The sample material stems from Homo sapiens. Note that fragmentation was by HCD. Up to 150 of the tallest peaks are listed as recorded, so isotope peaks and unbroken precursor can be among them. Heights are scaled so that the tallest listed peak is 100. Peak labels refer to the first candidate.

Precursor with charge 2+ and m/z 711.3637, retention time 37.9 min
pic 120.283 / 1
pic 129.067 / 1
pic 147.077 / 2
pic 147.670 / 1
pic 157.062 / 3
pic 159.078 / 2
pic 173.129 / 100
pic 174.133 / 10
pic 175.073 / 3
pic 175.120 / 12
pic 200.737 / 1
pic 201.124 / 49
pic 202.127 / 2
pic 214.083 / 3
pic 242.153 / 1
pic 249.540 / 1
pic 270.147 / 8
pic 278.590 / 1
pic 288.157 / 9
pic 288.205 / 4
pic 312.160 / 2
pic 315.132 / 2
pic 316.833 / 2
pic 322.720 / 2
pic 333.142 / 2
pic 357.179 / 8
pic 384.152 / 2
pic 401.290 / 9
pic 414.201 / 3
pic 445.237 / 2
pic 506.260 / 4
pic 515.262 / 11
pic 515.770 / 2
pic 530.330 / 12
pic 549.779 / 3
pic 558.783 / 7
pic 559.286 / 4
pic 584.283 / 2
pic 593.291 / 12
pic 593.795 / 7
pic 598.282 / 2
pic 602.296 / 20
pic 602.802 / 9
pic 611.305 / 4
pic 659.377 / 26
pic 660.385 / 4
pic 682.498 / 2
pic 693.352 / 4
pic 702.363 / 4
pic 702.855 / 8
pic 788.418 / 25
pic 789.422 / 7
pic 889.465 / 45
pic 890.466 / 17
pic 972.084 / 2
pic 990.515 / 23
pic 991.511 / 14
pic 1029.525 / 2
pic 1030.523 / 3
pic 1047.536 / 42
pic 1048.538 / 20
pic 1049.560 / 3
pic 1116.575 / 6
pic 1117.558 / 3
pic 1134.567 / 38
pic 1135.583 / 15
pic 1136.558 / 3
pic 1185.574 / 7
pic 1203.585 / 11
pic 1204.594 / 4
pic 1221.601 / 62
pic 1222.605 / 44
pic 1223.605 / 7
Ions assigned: 147.08 internal-SS-28, 157.06 internal-SS-18, 159.08 internal-GT, 173.13 a2, 174.13 a2+i, 175.07 internal-SS, 175.12 y1, 201.12 b2, 202.13 b2+i, 270.15 b3-18, 288.16 b3, 288.21 y2, 333.14 internal-SSGT, 357.18 b4-18, 401.29 y3, 414.20 b5-18, 445.24 y7^2, 515.26 y9-18^2, 530.33 y4, 558.78 y10-18^2, 559.29 y10-18^2+i, 602.30 y11-18^2, 602.80 y11-18^2+i, 611.31 y11^2, 659.38 y5, 660.39 y5+i, 702.36 parent-18^2, 702.86 parent-17^2, 788.42 y6, 789.42 y6+i, 889.47 y7, 890.47 y7+i, 990.52 y8, 991.51 y8+i, 1029.53 y9-18, 1030.52 y9-18+i, 1047.54 y9, 1048.54 y9+i, 1134.57 y10, 1203.59 y11-18, 1204.59 y11-18+i, 1221.60 y11, 1222.61 y11+i, 1223.61 y11+2i
Possible peptides:
  SLSSGTTEEELLR (high)
Molecular formula: C58H100N16O25 | Theoretical neutral mass: 1420.7046 Da | Explained intensity: 88% | Backbone bonds with an ion: 11 of 12 | Source protein: THAP domain-containing protein 11 (THAP11, Q96EK4) | Protein's organism: Homo sapiens